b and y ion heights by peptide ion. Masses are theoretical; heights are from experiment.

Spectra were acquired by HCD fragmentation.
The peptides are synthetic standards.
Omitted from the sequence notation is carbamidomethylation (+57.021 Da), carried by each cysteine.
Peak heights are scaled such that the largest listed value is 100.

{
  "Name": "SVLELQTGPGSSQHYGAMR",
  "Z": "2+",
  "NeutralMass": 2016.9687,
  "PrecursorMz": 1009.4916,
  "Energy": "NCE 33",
  "mzs": [175.119, 187.108, 300.192, 429.234, 434.218, 542.318, 597.281, 624.283, 674.807, 711.355, 734.340, 795.378, 862.399, 949.431, 1036.463, 1093.484, 1190.537, 1247.559, 1348.606, 1476.665, 1589.749],
  "intensities": [24, 38, 40, 44, 28, 10, 30, 14, 15, 43, 24, 11, 11, 12, 14, 8, 68, 100, 82, 38, 16],
  "label": ["y1", "b2", "b3", "b4", "y4", "b5", "y5", "y12(2+)", "y13(2+)", "b14(2+)", "y6", "y15(2+)", "y7", "y8", "y9", "y10", "y11", "y12", "y13", "y14", "y15"]
}

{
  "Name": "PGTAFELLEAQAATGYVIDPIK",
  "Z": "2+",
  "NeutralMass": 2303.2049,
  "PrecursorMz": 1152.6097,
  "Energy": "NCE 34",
  "mzs": [147.113, 155.081, 256.129, 260.197, 327.166, 357.250, 472.277, 474.235, 585.361, 603.277, 716.361, 829.445, 904.514, 958.488, 1005.562, 1029.525, 1076.599, 1147.636, 1275.694, 1346.731, 1475.774, 1588.858, 1701.942],
  "intensities": [48, 29, 43, 35, 50, 100, 37, 31, 25, 59, 54, 23, 16, 23, 15, 20, 20, 28, 24, 32, 30, 35, 15],
  "label": ["y1", "b2", "b3", "y2", "b4", "y3", "y4", "b5", "y5", "b6", "b7", "b8", "y8", "b9", "y9", "b10", "y10", "y11", "y12", "y13", "y14", "y15", "y16"]
}

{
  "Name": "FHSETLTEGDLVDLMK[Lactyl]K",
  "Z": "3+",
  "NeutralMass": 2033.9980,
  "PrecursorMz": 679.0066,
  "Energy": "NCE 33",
  "mzs": [147.113, 285.135, 347.229, 372.167, 403.228, 408.698, 478.269, 501.209, 559.243, 591.353, 602.257, 706.380, 715.341, 805.449, 816.389, 918.533, 945.431, 1002.453, 1033.560, 1090.581, 1117.480, 1219.624, 1230.564],
  "intensities": [21, 32, 61, 3, 3, 6, 42, 7, 4, 36, 23, 100, 30, 65, 19, 12, 14, 3, 11, 21, 73, 6, 14],
  "label": ["y1", "b2", "y2", "b3", "y6(2+)", "b7(2+)", "y3", "b4", "b10(2+)", "y4", "b5", "y5", "b6", "y6", "b7", "y7", "b8", "b9", "y8", "y9", "b10", "y10", "b11"]
}

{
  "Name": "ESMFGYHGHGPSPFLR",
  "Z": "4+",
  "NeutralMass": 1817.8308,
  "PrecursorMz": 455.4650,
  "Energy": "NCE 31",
  "mzs": [175.119, 217.082, 266.666, 288.203, 348.122, 358.708, 368.861, 387.219, 423.216, 435.271, 442.223, 455.748, 462.196, 484.259, 491.246, 532.324, 552.789, 619.356, 662.831, 716.409, 736.365, 773.430, 910.489],
  "intensities": [100, 13, 14, 27, 3, 8, 32, 2, 13, 69, 37, 68, 7, 10, 48, 79, 23, 14, 34, 24, 47, 34, 6],
  "label": ["y1", "b2", "y4(2+)", "y2", "b3", "y6(2+)", "y10(3+)", "y7(2+)", "y11(3+)", "y3", "y12(3+)", "y8(2+)", "b13(3+)", "y9(2+)", "y13(3+)", "y4", "y10(2+)", "y5", "y12(2+)", "y6", "y13(2+)", "y7", "y8"]
}

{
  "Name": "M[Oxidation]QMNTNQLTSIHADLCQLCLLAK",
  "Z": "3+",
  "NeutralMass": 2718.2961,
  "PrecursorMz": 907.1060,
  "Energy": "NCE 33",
  "mzs": [147.113, 218.150, 276.101, 331.234, 407.142, 444.318, 1157.088],
  "intensities": [100, 91, 12, 78, 50, 40, 19],
  "label": ["y1", "y2", "b2", "y3", "b3", "y4", "y20(2+)"]
}

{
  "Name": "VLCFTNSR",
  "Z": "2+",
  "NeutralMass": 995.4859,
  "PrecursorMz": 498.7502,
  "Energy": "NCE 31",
  "mzs": [175.119, 213.160, 262.151, 312.659, 373.190, 376.194, 392.674, 449.216, 477.242, 520.259, 621.307, 624.310, 735.349, 784.341, 897.425],
  "intensities": [80, 20, 11, 1, 5, 8, 17, 1, 24, 1, 1, 51, 3, 100, 8],
  "label": ["y1", "b2", "y2", "y5(2+)", "b3", "y3", "y6(2+)", "y7(2+)", "y4", "b4", "b5", "y5", "b6", "y6", "y7"]
}

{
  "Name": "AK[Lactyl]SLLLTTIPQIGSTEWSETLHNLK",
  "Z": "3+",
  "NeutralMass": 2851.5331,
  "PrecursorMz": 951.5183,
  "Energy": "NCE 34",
  "mzs": [147.113, 260.197, 272.160, 359.193, 374.240, 472.277, 511.299, 585.361, 624.383, 698.445, 725.430, 751.368, 799.492, 807.910, 854.473, 920.465, 941.505, 977.007, 1127.584, 1256.627, 1357.675, 1444.707, 1501.728, 1614.812, 1742.871, 1839.924, 1953.008],
  "intensities": [7, 6, 82, 66, 21, 19, 33, 22, 11, 10, 14, 3, 2, 7, 8, 100, 29, 7, 31, 17, 16, 15, 70, 29, 4, 73, 2],
  "label": ["y1", "y2", "b2", "b3", "y3", "b4", "y4", "b5", "y5", "b6", "y6", "y13(2+)", "b7", "y14(2+)", "y7", "y16(2+)", "y8", "y17(2+)", "y9", "y10", "y11", "y12", "y13", "y14", "y15", "y16", "y17"]
}

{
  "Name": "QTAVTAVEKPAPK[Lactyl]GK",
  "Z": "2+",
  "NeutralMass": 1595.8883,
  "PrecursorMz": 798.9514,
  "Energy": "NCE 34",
  "mzs": [147.113, 204.134, 230.114, 301.151, 400.219, 501.267, 501.303, 572.304, 572.340, 671.372, 928.510],
  "intensities": [95, 84, 50, 22, 67, 73, 100, 25, 36, 41, 20],
  "label": ["y1", "y2", "b2", "b3", "b4", "b5", "y4", "b6", "y5", "b7", "b9"]
}